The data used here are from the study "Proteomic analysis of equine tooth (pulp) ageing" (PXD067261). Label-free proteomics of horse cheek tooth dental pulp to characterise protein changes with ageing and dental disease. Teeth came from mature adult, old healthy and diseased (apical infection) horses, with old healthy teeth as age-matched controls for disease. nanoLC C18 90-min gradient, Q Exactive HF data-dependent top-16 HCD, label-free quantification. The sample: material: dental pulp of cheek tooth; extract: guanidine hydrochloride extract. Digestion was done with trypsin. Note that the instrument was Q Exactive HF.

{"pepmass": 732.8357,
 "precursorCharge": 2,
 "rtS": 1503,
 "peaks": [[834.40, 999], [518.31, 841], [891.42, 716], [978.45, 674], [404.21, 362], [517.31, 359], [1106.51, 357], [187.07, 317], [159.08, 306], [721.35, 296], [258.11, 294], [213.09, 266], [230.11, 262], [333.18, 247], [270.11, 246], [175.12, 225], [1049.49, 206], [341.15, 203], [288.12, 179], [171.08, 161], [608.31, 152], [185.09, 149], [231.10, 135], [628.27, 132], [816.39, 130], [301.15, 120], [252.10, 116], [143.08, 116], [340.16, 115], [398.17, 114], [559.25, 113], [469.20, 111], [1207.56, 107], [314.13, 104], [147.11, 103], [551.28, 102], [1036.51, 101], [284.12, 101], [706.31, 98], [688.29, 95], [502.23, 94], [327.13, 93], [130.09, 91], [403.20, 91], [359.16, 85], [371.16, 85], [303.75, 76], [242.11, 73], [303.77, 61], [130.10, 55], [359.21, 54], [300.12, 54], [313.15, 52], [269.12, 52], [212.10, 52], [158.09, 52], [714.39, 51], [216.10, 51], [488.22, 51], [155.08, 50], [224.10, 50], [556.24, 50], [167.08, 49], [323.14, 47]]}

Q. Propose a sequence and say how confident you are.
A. AGETGASGP(+15.99)P(+15.99)GFAGEK, probability 90%

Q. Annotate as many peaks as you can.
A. y1 at 147.11; y3 at 333.18; y4 at 404.21; y5 at 551.28; y6 at 608.31; y7 at 721.35; y8 at 834.40; y9 at 891.42; y10 at 978.45; y11 at 1049.49; y12 at 1106.51; y13 at 1207.56; b3 at 258.11; b4 at 359.16; y1-NH3 at 130.09; y8-H2O at 816.39; b4-H2O at 341.15; b5-H2O at 398.17; b6-H2O at 469.20; b7-H2O at 556.24; a3 at 230.11; int(GP(+15.99)-CO) at 143.08; int(TG) at 159.08; int(GP(+15.99)) at 171.08; int(GE) at 187.07; int(ET-H2O) at 213.09; int(GAS) at 216.10; int(ET) at 231.10; int(GET-H2O) at 270.11; int(GP(+15.99)P(+15.99)) at 284.12; int(GET) at 288.12; int(SGP(+15.99)P(+15.99)) at 371.16; int(P(+15.99)P(+15.99)GFA) at 502.23; int(P(+15.99)P(+15.99)GFAG) at 559.25

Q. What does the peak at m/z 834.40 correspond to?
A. m/z 834.40 is labelled y8, which refers to the last 8 residues (PPGFAGEK), charge 1+.